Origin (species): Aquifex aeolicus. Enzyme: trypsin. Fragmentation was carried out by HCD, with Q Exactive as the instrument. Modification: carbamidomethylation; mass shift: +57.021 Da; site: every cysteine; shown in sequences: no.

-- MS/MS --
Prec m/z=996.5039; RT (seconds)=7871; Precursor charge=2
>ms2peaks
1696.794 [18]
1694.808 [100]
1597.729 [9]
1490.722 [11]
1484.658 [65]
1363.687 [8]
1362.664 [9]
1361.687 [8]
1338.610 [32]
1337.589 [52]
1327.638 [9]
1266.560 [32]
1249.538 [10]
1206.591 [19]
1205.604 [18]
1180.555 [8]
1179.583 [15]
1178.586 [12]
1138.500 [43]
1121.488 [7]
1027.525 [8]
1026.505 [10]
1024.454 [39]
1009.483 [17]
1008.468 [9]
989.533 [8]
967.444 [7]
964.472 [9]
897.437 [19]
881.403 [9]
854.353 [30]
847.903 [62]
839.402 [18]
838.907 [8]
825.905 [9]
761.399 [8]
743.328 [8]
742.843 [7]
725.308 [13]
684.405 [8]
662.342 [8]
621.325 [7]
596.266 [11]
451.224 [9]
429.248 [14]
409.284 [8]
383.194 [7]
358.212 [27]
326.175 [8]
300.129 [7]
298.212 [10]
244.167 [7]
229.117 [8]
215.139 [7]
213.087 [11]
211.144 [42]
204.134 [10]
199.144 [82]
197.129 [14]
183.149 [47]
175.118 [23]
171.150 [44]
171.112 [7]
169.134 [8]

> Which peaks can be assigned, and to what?
| m/z | ion |
|---|---|
| 175.12 | y1 +R |
| 596.27 | y4 +EYE |
| 725.31 | y5 +E |
| 854.35 | y6 +E |
| 967.44 | y7 +I |
| 1024.45 | y8 +G |
| 1138.50 | y9 +N |
| 1266.56 | y10 +Q |
| 1337.59 | y11 +A |
| 1484.66 | y12 +F |
| 742.84 | y12++ |
| 1597.73 | y13 +I |
| 1694.81 | y14 +P |
| 847.90 | y14++ |
| 897.44 | y15++ +V |
| 199.14 | b2 +VV |
| 298.21 | b3 +V |
| 1249.54 | y10-NH3 |
| 838.91 | y14-H2O++ |
| 171.15 | a2 |
| 169.13 | VP-CO internal |
| 171.11 | GI internal |
| 183.15 | PI-CO internal |
| 197.13 | VP internal |
| 211.14 | PI internal |
| 300.13 | QNG internal |
| 358.21 | PIF internal |
| 429.25 | PIFA internal |

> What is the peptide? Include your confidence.
VVVPIFAQNGIEEEYER
Posterior probability: 0.99
Other candidates: none

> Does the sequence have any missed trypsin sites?
No site was missed.

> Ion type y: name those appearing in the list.
y1, y4, y5, y6, y7, y8, y9, y10, y11, y12, y13, y14 and y15.